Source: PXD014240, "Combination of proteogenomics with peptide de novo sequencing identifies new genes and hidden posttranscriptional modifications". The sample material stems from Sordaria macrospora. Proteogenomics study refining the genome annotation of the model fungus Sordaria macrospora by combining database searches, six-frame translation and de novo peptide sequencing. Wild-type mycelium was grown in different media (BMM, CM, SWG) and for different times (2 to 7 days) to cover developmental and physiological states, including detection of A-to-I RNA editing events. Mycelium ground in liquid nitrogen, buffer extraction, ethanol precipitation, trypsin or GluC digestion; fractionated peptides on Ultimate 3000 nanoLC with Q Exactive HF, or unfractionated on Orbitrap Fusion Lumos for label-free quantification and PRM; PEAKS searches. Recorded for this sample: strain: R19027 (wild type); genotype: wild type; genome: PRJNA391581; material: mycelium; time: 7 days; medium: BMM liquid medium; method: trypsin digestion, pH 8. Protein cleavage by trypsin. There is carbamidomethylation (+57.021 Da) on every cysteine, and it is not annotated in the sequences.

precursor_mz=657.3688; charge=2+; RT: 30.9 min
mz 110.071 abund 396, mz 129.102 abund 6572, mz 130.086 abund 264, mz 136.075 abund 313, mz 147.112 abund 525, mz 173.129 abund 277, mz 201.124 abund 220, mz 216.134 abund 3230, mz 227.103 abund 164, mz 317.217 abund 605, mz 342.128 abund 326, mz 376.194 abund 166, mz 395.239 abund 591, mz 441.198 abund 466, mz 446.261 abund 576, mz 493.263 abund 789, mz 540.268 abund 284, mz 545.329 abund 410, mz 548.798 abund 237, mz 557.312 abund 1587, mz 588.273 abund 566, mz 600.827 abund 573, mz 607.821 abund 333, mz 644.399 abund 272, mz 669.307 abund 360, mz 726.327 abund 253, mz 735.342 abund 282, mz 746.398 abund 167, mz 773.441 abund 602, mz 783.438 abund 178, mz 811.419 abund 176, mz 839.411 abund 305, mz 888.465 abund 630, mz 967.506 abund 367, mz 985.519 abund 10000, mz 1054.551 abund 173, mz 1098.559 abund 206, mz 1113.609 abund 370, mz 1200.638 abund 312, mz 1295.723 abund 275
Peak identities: 129.102 -> y(1)-H2O, 130.086 -> y(1)-NH3, 147.112 -> y(1), 173.129 -> a(2), 201.124 -> b(2), 216.134 -> internal SK, 317.217 -> y(3), 342.128 -> internal PDE, 441.198 -> internal PDEV, 446.261 -> y(4), 493.263 -> y(9)++, 540.268 -> internal PDEVV, 545.329 -> y(5), 548.798 -> y(10)-NH3++, 557.312 -> y(10)++, 600.827 -> y(11)++, 644.399 -> y(6), 669.307 -> internal PDEVVE, 773.441 -> y(7), 888.465 -> y(8), 967.506 -> y(9)-H2O, 985.519 -> y(9), 1054.551 -> b(10), 1113.609 -> y(10), 1200.638 -> y(11)
Putative peptide: ISKPDEVVEGLK, 0.99
PTMs: none; Theoretical neutral mass: 1312.7238 Da; Precursor mass error: -0.6 ppm; Share of listed intensity explained: 87%; Bonds covered: 11 of 11; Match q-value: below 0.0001; Protein: Acetolactate synthase (SMACR_01814, A0A8S9A3I5); Protein positions: 620-631; Protein's organism: Sordaria macrospora; Neutral mass: 1312.723 Da; Order not fixed by the main ion series: none